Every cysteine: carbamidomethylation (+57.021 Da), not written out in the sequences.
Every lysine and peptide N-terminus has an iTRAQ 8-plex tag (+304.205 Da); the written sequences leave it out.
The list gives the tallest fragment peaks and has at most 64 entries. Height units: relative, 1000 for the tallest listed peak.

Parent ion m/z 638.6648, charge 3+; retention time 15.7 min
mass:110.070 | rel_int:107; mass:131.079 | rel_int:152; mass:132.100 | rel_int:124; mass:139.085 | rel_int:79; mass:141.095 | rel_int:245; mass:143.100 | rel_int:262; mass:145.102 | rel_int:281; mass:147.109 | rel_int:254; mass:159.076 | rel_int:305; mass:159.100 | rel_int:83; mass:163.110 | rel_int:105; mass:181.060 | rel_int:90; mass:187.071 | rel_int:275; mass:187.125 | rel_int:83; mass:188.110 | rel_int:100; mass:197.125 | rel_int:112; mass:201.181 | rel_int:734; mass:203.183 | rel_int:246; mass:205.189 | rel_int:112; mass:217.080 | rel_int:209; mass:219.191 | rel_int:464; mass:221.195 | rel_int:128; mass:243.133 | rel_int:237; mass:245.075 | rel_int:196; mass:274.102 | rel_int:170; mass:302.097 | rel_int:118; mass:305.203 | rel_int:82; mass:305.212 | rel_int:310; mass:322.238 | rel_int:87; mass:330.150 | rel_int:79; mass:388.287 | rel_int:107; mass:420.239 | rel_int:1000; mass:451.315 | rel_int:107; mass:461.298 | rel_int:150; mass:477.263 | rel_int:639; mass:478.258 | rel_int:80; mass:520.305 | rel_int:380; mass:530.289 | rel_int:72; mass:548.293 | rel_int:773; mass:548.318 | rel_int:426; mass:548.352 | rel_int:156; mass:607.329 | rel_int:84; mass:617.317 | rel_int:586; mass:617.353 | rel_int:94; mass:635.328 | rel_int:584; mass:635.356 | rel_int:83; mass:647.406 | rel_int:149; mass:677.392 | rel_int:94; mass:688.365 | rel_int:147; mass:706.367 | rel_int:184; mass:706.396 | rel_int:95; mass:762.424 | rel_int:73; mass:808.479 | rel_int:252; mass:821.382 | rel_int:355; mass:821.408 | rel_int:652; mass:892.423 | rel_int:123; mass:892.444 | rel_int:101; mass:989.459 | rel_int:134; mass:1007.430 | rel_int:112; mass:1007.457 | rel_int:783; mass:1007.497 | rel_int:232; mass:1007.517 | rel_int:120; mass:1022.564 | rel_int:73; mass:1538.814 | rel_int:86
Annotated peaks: y1 = 132.100; y4 = 808.479; y6 = 1022.564; b1 = 420.239; b2 = 477.263; b3 = 548.293; b4 = 635.328; b5 = 706.367; b6 = 821.382; b7 = 892.423; b8 = 1007.457; b10 = 1538.814; y2-H2O = 243.133; b3-H2O = 530.289; b4-H2O = 617.317; b5-H2O = 688.365; b8-H2O = 989.459; a3 = 520.305; a4 = 607.329; int. AS = 159.076; int. AD = 187.071; int. DE-CO = 217.080; int. DE = 245.075; int. SAD = 274.102; int. DAD = 302.097; int. DVKD = 762.424; whole tag = 305.212
Leading candidate: DGASADADVKDEL [0.99]
Modified residues: only the fixed ones | Matched intensity: 55% | Backbone bonds with an ion: 11 of 12 | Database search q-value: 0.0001 | Taxon: Arachis hypogaea | Precursor neutral mass: 1912.973 Da | Order not fixed by the main ion series: D11-E12

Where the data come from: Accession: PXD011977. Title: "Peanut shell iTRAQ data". Derived from Arachis hypogaea. Proteolysis was carried out with trypsin. What were the spectra measured on? TripleTOF 5600.